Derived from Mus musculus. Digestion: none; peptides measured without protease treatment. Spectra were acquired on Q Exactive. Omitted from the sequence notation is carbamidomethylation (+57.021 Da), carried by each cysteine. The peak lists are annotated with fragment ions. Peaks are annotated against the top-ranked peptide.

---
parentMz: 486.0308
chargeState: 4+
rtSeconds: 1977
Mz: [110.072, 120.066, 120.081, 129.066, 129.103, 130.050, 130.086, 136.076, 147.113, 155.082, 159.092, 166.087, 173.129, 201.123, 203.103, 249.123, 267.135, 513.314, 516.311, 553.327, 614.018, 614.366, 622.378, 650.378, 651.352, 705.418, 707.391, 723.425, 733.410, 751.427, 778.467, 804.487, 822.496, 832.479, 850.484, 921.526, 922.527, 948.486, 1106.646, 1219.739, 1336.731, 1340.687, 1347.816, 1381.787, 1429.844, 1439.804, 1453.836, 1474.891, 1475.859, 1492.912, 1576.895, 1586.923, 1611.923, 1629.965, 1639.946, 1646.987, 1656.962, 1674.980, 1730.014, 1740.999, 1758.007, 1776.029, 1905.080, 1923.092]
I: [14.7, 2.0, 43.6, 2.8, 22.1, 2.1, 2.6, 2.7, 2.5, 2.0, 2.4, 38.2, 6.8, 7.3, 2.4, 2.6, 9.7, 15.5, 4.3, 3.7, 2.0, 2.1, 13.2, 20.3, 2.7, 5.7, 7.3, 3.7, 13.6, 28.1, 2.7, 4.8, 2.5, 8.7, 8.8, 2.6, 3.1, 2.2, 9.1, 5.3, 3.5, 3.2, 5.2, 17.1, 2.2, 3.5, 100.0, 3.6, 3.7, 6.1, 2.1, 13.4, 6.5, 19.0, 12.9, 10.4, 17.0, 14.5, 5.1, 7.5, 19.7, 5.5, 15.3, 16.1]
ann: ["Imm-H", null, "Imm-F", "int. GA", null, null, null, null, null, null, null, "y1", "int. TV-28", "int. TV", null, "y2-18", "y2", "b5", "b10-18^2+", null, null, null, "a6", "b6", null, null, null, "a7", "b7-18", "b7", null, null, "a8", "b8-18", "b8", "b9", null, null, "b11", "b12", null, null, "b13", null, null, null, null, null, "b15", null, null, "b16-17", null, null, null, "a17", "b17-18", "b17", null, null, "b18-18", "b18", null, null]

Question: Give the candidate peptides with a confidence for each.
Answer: RLVSGHTVAKGLKGAQATF
Confidence: 99%